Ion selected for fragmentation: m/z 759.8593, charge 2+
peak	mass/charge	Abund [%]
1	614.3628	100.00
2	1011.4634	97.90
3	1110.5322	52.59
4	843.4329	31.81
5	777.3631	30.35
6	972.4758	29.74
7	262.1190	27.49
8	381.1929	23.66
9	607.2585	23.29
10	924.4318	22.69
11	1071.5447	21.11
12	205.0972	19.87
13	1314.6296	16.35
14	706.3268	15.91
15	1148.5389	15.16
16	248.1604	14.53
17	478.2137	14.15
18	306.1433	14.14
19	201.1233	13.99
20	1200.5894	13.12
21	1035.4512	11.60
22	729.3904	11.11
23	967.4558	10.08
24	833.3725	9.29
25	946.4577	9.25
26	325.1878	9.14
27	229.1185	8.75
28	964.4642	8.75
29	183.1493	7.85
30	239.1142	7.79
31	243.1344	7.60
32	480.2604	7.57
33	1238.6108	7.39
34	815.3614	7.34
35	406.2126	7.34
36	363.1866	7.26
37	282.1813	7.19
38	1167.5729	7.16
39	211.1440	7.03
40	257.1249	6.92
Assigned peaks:
| m/z | ion |
|---|---|
| 248.1604 | y(2) |
| 363.1866 | y(3) |
| 478.2137 | y(4) |
| 607.2585 | y(5) |
| 706.3268 | y(6) |
| 777.3631 | y(7) |
| 924.4318 | y(8) |
| 1011.4634 | y(9) |
| 1110.5322 | y(10) |
| 1314.6296 | y(12) |
| 205.0972 | b(2) |
| 262.1190 | b(3) |
| 201.1233 | internal VE-CO |
| 229.1185 | internal VE |
| 306.1433 | internal SFA |
Leading candidate: GFGFVSFAVEDDTK - 0.99
Chemical formula: C70H99N15O23; Theoretical neutral mass: 1517.7038 Da; Precursor mass error: +0.1 ppm; Explained intensity: 50%; Cleavages seen: 11 of 13; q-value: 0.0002; From protein: Nucleolar protein 4 (NOP4, P37838); Residues the ladder does not order: G1-F2, T13-K14

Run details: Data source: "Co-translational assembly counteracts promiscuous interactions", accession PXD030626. Taxonomy: Saccharomyces cerevisiae. Conditions of this sample: material: affinity pull-down eluate. The peptides come from proteins digested with trypsin. The instrument used was Orbitrap Fusion Lumos. Fragment m/z values are singly charged equivalents where a charge could be assigned, and as recorded otherwise.